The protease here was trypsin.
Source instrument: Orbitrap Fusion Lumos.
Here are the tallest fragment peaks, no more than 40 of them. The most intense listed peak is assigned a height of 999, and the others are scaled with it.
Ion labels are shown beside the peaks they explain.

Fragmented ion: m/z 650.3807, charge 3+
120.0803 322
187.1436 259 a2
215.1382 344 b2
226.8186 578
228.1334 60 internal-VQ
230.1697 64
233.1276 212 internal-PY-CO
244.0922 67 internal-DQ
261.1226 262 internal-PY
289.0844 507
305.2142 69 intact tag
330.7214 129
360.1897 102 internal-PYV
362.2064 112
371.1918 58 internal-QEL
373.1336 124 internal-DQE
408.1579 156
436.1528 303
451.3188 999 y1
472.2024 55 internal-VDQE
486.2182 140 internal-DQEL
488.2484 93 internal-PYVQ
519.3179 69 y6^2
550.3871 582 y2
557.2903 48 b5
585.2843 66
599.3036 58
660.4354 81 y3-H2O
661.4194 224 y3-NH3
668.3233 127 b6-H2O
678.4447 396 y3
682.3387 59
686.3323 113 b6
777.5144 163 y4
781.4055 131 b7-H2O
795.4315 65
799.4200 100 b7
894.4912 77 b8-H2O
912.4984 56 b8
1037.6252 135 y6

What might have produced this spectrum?
TIVDQELLPYVQVK(tmtpro)
Reliability: 99%

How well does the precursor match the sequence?
Expected m/z 650.3808; deviation -0.2 ppm.